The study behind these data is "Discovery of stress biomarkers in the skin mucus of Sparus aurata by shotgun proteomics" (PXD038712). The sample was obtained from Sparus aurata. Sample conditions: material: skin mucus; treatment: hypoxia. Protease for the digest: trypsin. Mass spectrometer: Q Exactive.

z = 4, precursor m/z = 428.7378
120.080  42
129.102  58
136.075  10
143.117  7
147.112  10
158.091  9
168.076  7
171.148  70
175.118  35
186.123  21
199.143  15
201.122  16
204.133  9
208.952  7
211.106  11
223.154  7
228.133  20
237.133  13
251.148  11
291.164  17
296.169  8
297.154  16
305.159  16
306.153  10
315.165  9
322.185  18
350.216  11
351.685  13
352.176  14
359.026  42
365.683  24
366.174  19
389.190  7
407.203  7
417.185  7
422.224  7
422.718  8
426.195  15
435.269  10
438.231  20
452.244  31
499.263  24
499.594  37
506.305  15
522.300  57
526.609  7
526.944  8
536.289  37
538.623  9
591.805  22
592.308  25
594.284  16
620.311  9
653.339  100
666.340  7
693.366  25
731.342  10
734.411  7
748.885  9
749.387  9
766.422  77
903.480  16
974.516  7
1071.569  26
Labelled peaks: 120.08 (immonium F) | 158.09 (y_1-NH3+) | 171.15 (a_2+) | 175.12 (y_1+) | 186.12 (internal-GK) | 199.14 (b_2+) | 201.12 (internal-SL) | 223.15 (internal-HL-CO) | 228.13 (internal-VQ) | 251.15 (internal-HL) | 297.15 (internal-GKE-H2O) | 305.16 (y_2-NH3+) | 306.15 (internal-PAH) | 315.17 (internal-GKE) | 322.19 (y_2+) | 435.27 (y_3+) | 452.24 (y_7++) | 522.30 (y_4+) | 536.29 (y_9++) | 591.81 (y_10-H2O++) | 592.31 (y_10-H2O++ iso1) | 653.34 (y_5+) | 693.37 (y_12++) | 748.89 (y_13-NH3++) | 749.39 (y_13-NH3++ iso1) | 766.42 (y_6+) | 903.48 (y_7+) | 974.52 (y_8+) | 1071.57 (y_9+)
Top hit: VVQGKEPAHLMSLFR
Confidence: 99%
Calculated monoisotopic mass: 1710.9239 Da
Mass error: -1.1 ppm
Intensity explained: 61%
Bond coverage: 11 of 14
Species: Sparus aurata